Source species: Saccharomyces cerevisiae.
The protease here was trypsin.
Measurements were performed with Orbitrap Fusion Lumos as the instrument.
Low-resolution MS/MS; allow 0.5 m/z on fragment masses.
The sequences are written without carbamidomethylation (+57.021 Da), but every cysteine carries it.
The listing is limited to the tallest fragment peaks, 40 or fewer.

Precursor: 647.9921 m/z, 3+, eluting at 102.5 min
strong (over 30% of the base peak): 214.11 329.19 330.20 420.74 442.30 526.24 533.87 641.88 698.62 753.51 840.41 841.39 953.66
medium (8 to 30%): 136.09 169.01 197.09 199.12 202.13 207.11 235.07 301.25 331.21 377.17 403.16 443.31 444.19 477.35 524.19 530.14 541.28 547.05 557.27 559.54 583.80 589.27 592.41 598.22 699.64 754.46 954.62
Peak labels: {"329.19": "y(3)+", "442.30": "y(4)+", "526.24": "y(10)++", "214.11": "b(2)+", "301.25": "b(3)+", "753.51": "y(8)-H3PO4+", "420.74": "y(9)-H3PO4++", "477.35": "y(10)-H3PO4++", "533.87": "y(11)-H3PO4++", "197.09": "b(2)-NH3+", "754.46": "y(8)-H3PO4+ isotope"}
First choice: VNSFNSELLSGS[+79.9663]GKLPGR
Probability correct: 0.95
Other possibilities: -
Monoisotopic mass: 1940.9357 Da
Error: +9.7 ppm
Bond coverage: 5 of 17
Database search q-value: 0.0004
Source protein: PHO85 cyclin-8 (PCL8, Q08966)
Position in protein: 134-151